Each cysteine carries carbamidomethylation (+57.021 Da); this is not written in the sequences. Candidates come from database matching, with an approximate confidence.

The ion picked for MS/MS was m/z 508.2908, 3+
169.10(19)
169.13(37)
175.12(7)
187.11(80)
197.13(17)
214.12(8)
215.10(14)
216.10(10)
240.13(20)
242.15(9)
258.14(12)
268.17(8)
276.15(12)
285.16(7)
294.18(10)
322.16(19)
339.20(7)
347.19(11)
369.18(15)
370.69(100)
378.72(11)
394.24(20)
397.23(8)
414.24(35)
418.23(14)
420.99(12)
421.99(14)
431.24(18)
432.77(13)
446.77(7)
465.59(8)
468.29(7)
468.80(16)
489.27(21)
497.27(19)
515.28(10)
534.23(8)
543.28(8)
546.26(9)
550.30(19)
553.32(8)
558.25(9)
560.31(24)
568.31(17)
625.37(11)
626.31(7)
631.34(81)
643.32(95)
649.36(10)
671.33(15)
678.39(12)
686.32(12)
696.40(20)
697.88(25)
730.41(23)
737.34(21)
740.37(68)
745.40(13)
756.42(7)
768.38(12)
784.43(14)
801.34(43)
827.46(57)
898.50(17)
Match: unidentified
Neutral mass: 1521.851 Da

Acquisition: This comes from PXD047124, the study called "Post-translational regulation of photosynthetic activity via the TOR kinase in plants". Biological source: Nicotiana benthamiana. Sample conditions: material: leaf. Digestion enzyme: trypsin. How were the spectra acquired? On Q Exactive, using HCD.